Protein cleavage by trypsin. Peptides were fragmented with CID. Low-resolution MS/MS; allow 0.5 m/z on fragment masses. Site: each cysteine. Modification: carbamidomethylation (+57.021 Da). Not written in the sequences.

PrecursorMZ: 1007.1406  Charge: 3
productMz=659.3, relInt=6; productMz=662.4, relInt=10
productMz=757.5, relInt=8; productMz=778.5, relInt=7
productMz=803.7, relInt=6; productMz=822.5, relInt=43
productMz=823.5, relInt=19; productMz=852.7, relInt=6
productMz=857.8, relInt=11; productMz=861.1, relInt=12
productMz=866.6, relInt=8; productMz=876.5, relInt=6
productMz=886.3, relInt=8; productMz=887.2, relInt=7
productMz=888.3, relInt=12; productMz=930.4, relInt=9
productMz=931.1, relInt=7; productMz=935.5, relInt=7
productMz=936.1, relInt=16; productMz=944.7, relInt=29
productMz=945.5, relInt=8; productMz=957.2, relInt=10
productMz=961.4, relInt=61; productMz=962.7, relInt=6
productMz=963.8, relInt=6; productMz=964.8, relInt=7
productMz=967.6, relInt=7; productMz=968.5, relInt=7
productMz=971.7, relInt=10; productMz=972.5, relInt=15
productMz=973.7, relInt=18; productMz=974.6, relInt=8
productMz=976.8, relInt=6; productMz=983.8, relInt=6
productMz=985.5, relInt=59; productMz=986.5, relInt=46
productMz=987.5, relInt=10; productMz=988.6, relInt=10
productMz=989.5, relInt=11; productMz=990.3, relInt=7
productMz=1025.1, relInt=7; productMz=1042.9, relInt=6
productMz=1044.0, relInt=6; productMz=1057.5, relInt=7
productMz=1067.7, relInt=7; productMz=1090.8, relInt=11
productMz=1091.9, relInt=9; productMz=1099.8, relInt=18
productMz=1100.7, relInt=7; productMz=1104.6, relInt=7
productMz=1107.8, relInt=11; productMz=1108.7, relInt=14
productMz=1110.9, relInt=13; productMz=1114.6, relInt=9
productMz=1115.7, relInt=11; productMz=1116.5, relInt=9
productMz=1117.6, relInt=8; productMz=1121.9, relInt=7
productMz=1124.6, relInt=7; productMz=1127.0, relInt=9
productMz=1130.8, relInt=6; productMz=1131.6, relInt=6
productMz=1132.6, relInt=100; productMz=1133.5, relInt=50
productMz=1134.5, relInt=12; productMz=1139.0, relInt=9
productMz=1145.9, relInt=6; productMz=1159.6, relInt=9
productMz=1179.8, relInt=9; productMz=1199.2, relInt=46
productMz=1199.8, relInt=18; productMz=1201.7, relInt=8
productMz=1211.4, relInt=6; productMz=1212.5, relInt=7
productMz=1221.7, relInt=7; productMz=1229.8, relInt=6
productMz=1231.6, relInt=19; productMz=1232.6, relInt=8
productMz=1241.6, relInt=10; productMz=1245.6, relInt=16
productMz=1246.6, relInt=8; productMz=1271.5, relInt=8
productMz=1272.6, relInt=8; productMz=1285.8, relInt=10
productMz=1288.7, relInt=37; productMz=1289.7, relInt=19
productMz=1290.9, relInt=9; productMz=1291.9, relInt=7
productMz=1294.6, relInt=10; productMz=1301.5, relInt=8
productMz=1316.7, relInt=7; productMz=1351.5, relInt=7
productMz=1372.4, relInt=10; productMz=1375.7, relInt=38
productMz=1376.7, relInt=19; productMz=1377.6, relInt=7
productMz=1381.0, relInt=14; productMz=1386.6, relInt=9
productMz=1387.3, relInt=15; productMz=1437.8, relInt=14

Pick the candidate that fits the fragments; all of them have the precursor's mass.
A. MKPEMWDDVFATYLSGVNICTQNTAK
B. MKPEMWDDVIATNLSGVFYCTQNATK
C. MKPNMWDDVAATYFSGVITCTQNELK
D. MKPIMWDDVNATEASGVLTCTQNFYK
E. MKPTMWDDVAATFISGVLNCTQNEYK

Option: B; peptide: MKPEMWDDVIATNLSGVFYCTQNATK. b and y ions matched to peaks: 16 for A, 23 for B, 4 for C, 4 for D and 6 for E.

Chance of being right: 99%
Annotated peaks: 662.4: y6, 757.5: b13-H2O²⁺, 822.5: y7, 823.5: y7+i, 852.7: y15²⁺, 866.6: b15²⁺, 944.7: y17²⁺ or b17²⁺, 968.5: y8-NH3, 985.5: y8, 986.5: y8+i, 1090.8: b19-H2O²⁺, 1099.8: b19²⁺, 1104.6: a9, 1114.6: y9-H2O or b9-H2O, 1132.6: y9 or b9, 1179.8: b20²⁺, 1231.6: y10, 1232.6: y10+i, 1245.6: b10, 1246.6: b10+i, 1288.7: y11, 1289.7: y11+i, 1316.7: b11, 1375.7: y12, 1376.7: y12+i, 1381.0: y24²⁺, 1386.6: b24²⁺